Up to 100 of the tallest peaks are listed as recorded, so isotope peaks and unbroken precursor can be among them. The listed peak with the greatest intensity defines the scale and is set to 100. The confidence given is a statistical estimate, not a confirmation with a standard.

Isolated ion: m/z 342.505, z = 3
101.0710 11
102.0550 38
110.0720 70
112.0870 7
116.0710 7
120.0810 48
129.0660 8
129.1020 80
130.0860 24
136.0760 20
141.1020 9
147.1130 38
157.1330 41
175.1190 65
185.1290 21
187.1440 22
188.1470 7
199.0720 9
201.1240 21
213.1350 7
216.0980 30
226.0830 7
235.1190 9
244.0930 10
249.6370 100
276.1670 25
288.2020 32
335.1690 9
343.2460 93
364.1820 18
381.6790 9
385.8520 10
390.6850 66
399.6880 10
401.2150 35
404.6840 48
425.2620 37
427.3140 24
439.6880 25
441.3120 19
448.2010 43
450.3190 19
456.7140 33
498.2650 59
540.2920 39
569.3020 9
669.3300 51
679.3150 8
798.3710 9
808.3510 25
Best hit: NLEEFFAR, probability 85%
Molecular formula: C47H68N12O14 | Monoisotopic mass: 1024.4978 Da | Intensity explained: 23% | Bond coverage: 4 of 7 | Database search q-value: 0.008 | Neutral mass: 1024.493 Da
Explained peaks: imm E (102.0550); imm R-NH3 (112.0870); imm F (120.0810); y1 (175.1190); y5(2+) (335.1690); y6-H2O(2+) (390.6850); y6(2+) (399.6880); y4 (540.2920); y5 (669.3300); y6 (798.3710)

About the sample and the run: Digestion protease: trypsin. Instrument = Q Exactive.